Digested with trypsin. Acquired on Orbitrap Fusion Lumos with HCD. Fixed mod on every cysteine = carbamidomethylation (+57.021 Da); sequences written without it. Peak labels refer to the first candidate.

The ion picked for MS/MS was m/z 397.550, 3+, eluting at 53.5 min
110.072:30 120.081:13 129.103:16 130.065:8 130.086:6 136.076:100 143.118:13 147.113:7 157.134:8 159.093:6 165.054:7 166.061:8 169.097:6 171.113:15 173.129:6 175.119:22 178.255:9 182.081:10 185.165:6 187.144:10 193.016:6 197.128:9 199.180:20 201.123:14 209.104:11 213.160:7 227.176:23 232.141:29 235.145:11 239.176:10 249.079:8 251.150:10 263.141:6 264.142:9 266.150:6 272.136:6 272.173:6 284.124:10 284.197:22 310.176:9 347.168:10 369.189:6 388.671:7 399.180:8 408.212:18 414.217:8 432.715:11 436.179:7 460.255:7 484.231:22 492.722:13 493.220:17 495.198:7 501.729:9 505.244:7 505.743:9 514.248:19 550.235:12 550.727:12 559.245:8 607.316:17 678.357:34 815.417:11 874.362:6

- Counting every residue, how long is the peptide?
  10 residues.

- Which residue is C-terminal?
  Residue: arginine (R).

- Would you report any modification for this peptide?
  None to report.

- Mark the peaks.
  175.119 is y1; 232.141 is y2; 347.168 is y3; 460.255 is y4; 607.316 is y5; 678.357 is y6; 815.417 is y7; 408.212 is y7^2; 263.141 is b2; 235.145 is a2; 414.217 is int(YIH); 110.072 is immonium H; 120.081 is immonium F; 136.076 is immonium Y

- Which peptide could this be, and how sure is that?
  1. VYIHAFLDGR (confidence 0.99)

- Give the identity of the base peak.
  The ion immonium Y gives the peak at m/z 136.076; it corresponds to the immonium ion of tyrosine.

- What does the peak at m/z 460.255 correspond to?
  The ion y4 gives the peak at m/z 460.255; it corresponds to the last 4 residues (LDGR), charge 1+.

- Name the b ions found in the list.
  b2.